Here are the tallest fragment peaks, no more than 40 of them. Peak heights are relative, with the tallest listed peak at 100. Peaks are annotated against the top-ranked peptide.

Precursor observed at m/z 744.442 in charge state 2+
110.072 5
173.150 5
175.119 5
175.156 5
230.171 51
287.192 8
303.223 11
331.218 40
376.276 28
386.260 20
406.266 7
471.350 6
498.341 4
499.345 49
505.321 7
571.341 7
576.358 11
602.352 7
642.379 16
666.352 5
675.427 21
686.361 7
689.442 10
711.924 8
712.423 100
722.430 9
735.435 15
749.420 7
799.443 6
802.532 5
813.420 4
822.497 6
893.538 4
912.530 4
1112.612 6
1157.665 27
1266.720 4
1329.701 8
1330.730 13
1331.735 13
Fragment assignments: y1 376.28 | y2 505.32 | y3 576.36 | y4 689.44 | y5 802.53 | y8 1157.67 | b1 331.22 | b4 686.36 | b5 799.44 | b6 912.53 | b8 1112.61 | a1 303.22 | precursor-H2O^2+ 735.44 | tag ion 230.17
Top candidate: (tmt)-TPEEILAEK(tmt)
Assignment confidence: high
Elemental formula: C61[13C]8H116N12[15N]2O21; Monoisotopic mass: 1486.8649 Da; Intensity explained: 40%; Bonds covered: 6 of 8; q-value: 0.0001; Precursor neutral mass: 1486.869 Da
Probably co-isolated: (tmt)-M(ox)FAAFPTTK(tmt), 2+, precursor 744.42. Ions: b4 666.35 | y4 675.43 | b5 813.42 | y5 822.50 | y6 893.54

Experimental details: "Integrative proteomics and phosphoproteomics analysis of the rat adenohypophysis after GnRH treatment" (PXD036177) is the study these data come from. Organism: Rattus norvegicus. Recorded for this sample: material: adenohypophysis; multiplexed conditions: negative control and GnRH (gonadorelin) treated. Enzyme used for proteolysis: trypsin. MS2 spectra: HCD, acquired on Q Exactive HF.